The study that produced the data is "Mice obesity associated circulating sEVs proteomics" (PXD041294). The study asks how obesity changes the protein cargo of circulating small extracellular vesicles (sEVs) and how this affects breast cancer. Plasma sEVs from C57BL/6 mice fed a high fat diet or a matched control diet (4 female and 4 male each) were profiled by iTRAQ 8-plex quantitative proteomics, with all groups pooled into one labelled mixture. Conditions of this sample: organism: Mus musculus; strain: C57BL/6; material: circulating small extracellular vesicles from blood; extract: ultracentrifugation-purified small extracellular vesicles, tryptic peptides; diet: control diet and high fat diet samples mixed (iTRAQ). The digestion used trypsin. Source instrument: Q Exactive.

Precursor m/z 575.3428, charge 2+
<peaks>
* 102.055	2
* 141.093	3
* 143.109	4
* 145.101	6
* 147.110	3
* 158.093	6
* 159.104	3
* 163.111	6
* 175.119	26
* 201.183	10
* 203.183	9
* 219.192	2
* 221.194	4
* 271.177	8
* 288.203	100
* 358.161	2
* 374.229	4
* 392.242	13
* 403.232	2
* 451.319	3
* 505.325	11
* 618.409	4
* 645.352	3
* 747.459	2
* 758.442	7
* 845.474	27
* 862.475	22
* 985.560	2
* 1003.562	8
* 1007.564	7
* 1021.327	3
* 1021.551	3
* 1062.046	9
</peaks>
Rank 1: [iTRAQ8plex]-SILEDLR 99%
Modified residues: an iTRAQ 8-plex tag on the N-terminus
Formula: C43[13C]7H88N13[15N]O16
Calculated mass: 1148.6708 Da
Intensity explained: 64%
Cleavages seen: 6 of 6
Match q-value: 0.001
Precursor neutral mass: 1148.671 Da
Stretches of unproven order: none
Assigned peaks:
288.203 y2
175.119 y1
862.475 b5
392.242 b1
505.325 b2
271.177 y2-NH3
758.442 y6
158.093 y1-NH3
618.409 b3
645.352 y5
747.459 b4
358.161 internal-LED
403.232 y3
102.055 Imm-E